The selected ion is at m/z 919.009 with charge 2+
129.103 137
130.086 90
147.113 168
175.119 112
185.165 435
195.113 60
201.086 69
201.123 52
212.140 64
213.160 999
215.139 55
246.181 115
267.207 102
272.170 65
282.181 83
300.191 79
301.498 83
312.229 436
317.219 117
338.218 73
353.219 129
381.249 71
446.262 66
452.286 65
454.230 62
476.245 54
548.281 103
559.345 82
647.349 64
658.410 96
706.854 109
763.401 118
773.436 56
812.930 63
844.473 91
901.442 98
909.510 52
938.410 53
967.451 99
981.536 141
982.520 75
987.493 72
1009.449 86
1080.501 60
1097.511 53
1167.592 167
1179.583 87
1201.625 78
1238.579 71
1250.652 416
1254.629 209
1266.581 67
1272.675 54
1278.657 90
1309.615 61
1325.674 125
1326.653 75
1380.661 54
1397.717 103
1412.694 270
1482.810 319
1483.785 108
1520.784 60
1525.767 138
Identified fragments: y1-H2O at 129.10, y1-NH3 at 130.09, y1 at 147.11, a2 at 185.17, internal EA at 201.09, internal LS at 201.12, b2 at 213.16, y2 at 246.18, y3-NH3 at 300.19, b3 at 312.23, y3 at 317.22, y4 at 446.26, y5 at 559.35, y6 at 658.41, y14^2 at 706.85, y15^2 at 763.40, y7 at 773.44, y16^2 at 812.93, y8 at 844.47, y9 at 981.54, y11 at 1167.59, b12 at 1179.58, y12 at 1254.63, b13 at 1278.66, y13 at 1325.67, y14 at 1412.69, b15 at 1520.78, y15 at 1525.77
Sequence: VLVLSASGEHADVLEAVK (0.99)
Modified residues: none; Share of listed intensity explained: 59%; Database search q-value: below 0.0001; Protein: Response regulator transcription factor (OGH68_09290, A0ABY6I4J2); Protein positions: 82-99; Taxon: Streptomyces peucetius; Residues the ladder does not order: V1-L2, G8-E9

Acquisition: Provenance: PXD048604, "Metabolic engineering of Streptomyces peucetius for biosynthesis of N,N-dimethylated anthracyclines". The specimen is from Streptomyces peucetius subsp. caesius. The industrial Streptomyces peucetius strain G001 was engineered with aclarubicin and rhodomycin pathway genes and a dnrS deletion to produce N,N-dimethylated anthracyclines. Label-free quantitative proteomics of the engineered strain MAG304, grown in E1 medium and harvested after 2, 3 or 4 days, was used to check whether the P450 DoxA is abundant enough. For digestion, trypsin was used. MS/MS on Q Exactive HF, fragmentation by HCD.